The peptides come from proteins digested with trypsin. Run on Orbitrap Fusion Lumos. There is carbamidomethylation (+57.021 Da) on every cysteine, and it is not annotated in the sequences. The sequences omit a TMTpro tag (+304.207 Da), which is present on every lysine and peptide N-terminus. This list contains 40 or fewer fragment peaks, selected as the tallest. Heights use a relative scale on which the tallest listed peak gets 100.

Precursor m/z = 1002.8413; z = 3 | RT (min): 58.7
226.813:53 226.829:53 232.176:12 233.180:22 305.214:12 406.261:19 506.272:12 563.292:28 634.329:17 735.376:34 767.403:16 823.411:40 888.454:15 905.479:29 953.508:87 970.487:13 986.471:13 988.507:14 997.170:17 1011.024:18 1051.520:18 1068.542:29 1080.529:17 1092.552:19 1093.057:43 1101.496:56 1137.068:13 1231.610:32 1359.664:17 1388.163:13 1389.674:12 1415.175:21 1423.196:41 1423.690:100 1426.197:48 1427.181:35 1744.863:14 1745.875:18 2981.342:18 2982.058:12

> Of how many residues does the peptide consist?
22 amino acid residues.

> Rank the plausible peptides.
TASSGDYN(deam)KNQYYGITAGPAYR 0.99

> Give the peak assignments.
tag ion	305.214
b1+	406.261
y4+	506.272
y5+	563.292
y6+	634.329
y7+	735.376
b9++	767.403
b6+	823.411
b11++	888.454
y9+	905.479
y14++	953.508
b7+	986.471
precursor-NH3+++	997.170
y15++	1011.024
b13++	1051.520
y10+	1068.542
y16++	1092.552
y16++ M+1	1093.057
b8+	1101.496
y11+	1231.610
y12+	1359.664